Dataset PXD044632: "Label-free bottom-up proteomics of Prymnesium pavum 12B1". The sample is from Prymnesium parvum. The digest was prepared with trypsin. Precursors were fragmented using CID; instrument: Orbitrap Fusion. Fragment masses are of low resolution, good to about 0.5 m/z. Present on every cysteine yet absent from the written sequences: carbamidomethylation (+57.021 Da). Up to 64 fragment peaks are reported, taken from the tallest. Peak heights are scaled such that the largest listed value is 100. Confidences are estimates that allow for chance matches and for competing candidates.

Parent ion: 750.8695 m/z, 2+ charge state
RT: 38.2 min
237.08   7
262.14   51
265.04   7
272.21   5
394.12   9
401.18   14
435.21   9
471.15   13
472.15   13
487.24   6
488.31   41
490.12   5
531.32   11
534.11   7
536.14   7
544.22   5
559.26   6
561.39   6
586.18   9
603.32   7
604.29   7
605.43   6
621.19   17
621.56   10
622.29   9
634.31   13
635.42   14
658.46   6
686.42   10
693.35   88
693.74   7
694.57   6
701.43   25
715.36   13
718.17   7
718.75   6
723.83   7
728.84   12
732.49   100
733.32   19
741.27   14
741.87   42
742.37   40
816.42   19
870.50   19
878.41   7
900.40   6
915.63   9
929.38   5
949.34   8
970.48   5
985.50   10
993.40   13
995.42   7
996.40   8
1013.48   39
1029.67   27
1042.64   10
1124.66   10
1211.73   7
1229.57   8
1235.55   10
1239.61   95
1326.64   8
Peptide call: DRAENVTGGIPESR - confident
Calculated monoisotopic mass: 1499.7328 Da; Precursor error: -5.6 ppm; Matched intensity: 49%; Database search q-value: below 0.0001; Neutral mass: 1499.724 Da; Order taken from the database: A3-E4, P11-E12
Peak labels:
237.08   7 (unassigned)
262.14   51 (y(2))
265.04   7 (unassigned)
272.21   5 (b(2))
394.12   9 (unassigned)
401.18   14 (unassigned)
435.21   9 (unassigned)
471.15   13 (y(4)-17)
472.15   13 (b(4))
487.24   6 (unassigned)
488.31   41 (y(4))
490.12   5 (unassigned)
531.32   11 (unassigned)
534.11   7 (unassigned)
536.14   7 (unassigned)
544.22   5 (unassigned)
559.26   6 (unassigned)
561.39   6 (unassigned)
586.18   9 (b(5))
603.32   7 (unassigned)
604.29   7 (unassigned)
605.43   6 (unassigned)
621.19   17 (unassigned)
621.56   10 (unassigned)
622.29   9 (unassigned)
634.31   13 (unassigned)
635.42   14 (unassigned)
658.46   6 (y(6))
686.42   10 (unassigned)
693.35   88 (y(13)^2)
693.74   7 (unassigned)
694.57   6 (unassigned)
701.43   25 (unassigned)
715.36   13 (y(7))
718.17   7 (unassigned)
718.75   6 (unassigned)
723.83   7 (unassigned)
728.84   12 (unassigned)
732.49   100 (unassigned)
733.32   19 (unassigned)
741.27   14 (unassigned)
741.87   42 (p-18^2)
742.37   40 (unassigned)
816.42   19 (y(8))
870.50   19 (unassigned)
878.41   7 (unassigned)
900.40   6 (b(9))
915.63   9 (y(9))
929.38   5 (unassigned)
949.34   8 (unassigned)
970.48   5 (unassigned)
985.50   10 (a(10))
993.40   13 (unassigned)
995.42   7 (b(10)-18)
996.40   8 (b(10)-17)
1013.48   39 (b(10))
1029.67   27 (y(10))
1042.64   10 (unassigned)
1124.66   10 (unassigned)
1211.73   7 (unassigned)
1229.57   8 (y(12))
1235.55   10 (unassigned)
1239.61   95 (b(12))
1326.64   8 (b(13))